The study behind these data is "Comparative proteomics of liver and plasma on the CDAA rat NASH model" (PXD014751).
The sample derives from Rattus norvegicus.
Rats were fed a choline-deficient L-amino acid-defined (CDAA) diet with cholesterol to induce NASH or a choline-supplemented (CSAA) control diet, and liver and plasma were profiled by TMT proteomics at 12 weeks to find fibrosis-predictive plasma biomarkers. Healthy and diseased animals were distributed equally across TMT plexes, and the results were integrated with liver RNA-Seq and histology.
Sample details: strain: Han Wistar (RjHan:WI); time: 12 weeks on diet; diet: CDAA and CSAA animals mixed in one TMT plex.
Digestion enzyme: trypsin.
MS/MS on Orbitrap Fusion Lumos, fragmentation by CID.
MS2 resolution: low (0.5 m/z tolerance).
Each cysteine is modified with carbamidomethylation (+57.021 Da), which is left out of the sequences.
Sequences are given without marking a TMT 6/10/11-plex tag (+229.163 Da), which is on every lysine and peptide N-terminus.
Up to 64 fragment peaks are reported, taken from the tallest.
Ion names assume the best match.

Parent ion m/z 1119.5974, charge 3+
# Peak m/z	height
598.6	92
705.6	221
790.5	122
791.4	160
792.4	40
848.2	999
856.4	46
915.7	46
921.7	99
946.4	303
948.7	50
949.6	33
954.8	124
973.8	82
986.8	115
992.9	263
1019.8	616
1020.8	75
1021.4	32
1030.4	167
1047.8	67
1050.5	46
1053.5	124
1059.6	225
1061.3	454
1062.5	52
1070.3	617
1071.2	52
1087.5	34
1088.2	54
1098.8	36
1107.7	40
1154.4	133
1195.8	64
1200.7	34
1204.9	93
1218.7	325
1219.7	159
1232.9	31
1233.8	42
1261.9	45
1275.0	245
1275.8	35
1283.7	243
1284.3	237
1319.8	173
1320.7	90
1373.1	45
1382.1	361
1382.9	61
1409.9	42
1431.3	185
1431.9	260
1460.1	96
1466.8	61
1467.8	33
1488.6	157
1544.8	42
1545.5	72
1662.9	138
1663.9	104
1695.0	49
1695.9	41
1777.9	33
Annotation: 791.4: y8, 1050.5: y11, 1218.7: y13, 1319.8: y14, 1662.9: y17, 1777.9: y18, 1195.8: b8, 598.6: b8(2+), 1409.9: b10, 790.5: b12(2+), 1695.0: b13, 848.2: b13(2+), 946.4: b15(2+), 1019.8: b16(2+), 1070.3: b17(2+), 1154.4: b19(2+), 1204.9: b20(2+), 1283.7: b22(2+), 1382.1: b24(2+), 921.7: b24(3+), 1431.3: b25(2+), 954.8: b25(3+), 1460.1: b26(2+), 973.8: b26(3+), 1488.6: b27(2+), 992.9: b27(3+), 1544.8: b28(2+), 1030.4: b28(3+), 1059.6: b29(3+), 1200.7: y13-H2O, 1061.3: b17-H2O(2+), 1275.0: b22-H2O(2+), 705.6: b10(2+) or a4, 792.4: y8+i, 1219.7: y13+i, 1320.7: y14+i, 1663.9: y17+i, 1695.9: b13+i
Peptide: RPIHLSFDVDGLDPVFTPATGTPVVGGLSY
Confidence in the match: very high
Mods: only the fixed ones | Molecular formula: C152[13C]4H239N36[15N]O45 | Calculated monoisotopic mass: 3355.7655 Da | Explained intensity: 81% | Bond coverage: 16 of 29 | Taxon: Rattus norvegicus | Measured neutral mass: 3355.770 Da | Specificity: one end was not made by the enzyme | Residues whose order the peaks leave open: R1-D8, V9-D10, G11-L12, P14-V15, P18-A19, G21-T22, P23-V24